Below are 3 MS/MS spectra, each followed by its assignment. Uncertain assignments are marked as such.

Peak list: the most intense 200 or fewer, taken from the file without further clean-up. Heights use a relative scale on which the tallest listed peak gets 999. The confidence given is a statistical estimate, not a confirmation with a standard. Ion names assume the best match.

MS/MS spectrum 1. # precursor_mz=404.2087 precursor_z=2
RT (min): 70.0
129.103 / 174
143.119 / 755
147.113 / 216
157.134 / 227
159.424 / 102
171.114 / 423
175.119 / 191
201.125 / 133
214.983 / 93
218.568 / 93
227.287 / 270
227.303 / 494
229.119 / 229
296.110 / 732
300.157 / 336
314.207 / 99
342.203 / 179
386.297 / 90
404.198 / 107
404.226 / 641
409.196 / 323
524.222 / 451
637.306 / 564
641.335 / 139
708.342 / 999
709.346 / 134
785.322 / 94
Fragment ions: 129.103: y(1)-H2O, 143.119: a(2), 147.113: y(1), 171.114: b(2), 201.125: ID-CO internal, 229.119: ID internal, 296.110: y(2), 300.157: AID internal, 342.203: IDI internal, 409.196: y(3), 524.222: y(4), 637.306: y(5), 708.342: y(6), 709.346: y(6) M+1
Candidates, best first:
1) VAIDIC(mmts)K (prob. 98%)

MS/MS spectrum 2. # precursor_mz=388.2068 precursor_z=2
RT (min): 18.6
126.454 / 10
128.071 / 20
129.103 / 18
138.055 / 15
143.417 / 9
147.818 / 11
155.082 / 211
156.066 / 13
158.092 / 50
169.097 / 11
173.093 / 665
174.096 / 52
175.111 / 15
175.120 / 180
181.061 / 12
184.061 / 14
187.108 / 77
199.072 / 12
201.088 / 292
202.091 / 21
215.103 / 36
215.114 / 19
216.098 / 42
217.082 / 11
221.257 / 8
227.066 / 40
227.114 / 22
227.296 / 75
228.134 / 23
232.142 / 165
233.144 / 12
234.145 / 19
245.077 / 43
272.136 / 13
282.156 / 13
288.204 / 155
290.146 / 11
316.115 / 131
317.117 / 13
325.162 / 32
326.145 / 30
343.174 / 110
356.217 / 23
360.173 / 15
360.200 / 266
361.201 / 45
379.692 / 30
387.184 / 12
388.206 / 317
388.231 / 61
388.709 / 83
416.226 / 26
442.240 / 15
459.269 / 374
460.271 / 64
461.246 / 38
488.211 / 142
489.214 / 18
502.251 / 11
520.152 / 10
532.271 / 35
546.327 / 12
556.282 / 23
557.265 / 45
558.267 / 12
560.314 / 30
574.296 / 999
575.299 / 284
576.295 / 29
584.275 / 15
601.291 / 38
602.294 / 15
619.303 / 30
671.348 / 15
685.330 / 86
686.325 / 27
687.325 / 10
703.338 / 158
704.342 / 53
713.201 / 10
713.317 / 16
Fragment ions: no ion series assigned
Candidates, best first: none found

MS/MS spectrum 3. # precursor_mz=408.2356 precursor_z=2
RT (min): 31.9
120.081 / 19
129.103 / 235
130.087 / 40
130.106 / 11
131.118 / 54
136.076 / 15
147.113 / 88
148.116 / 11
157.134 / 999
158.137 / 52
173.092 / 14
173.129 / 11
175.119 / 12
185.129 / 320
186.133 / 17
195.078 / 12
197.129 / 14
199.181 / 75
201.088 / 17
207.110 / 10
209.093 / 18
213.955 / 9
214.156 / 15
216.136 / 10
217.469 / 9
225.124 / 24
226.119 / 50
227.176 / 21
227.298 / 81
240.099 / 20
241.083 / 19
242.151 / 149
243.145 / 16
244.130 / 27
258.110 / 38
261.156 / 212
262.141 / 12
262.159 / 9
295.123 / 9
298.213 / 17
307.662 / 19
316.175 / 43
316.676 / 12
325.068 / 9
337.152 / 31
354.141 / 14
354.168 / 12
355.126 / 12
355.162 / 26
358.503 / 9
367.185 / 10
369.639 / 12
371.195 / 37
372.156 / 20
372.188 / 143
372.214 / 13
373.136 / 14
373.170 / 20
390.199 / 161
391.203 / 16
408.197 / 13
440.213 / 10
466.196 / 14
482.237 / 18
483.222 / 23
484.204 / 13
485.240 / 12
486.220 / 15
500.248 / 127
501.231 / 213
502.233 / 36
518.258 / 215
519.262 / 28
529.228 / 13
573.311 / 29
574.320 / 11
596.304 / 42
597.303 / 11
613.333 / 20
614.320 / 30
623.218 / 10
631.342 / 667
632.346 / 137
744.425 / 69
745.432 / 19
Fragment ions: 129.103: y(1)-H2O, 130.087: y(1)-NH3, 130.106: y(1)-H2O M+1, 147.113: y(1), 148.116: y(1) M+1, 157.134: a(2), 158.137: a(2) M+1, 185.129: b(2), 186.133: b(2) M+1, 199.181: IL-CO internal, 214.156: LQ-CO internal, 227.176: IL internal, 242.151: LQ internal, 298.213: b(3), 307.662: y(5)-NH3^2, 316.175: y(5)^2, 316.676: y(5)^2 M+1, 372.188: y(3)-H2O, 373.170: y(3)-NH3, 390.199: y(3), 391.203: y(3) M+1, 485.240: LQNE internal, 500.248: y(4)-H2O, 501.231: y(4)-NH3, 502.233: y(4)-NH3 M+1, 518.258: y(4), 519.262: y(4) M+1, 613.333: y(5)-H2O, 614.320: y(5)-NH3, 631.342: y(5), 632.346: y(5) M+1, 744.425: y(6), 745.432: y(6) M+1
Candidates, best first:
1) AILQNEK (prob. 50%)
2) AILQENK (prob. 35%)
3) something unlisted (prob. 15%)
The peaks leave doubt about the order of one residue pair.

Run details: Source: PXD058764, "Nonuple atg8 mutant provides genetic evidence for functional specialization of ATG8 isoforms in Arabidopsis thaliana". Organism of origin: Arabidopsis thaliana. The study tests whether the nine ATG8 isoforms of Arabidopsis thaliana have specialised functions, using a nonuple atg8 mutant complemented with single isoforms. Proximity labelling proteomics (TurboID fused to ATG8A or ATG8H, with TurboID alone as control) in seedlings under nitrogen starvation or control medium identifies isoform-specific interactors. Sample details: strain: Col-0; material: seedlings, 7-day-old; extract: streptavidin pull-down of biotinylated proteins, on-bead trypsin digest. The digesting enzyme was trypsin. The fragmentation method was HCD, and the measurements were made on Orbitrap Exploris 480.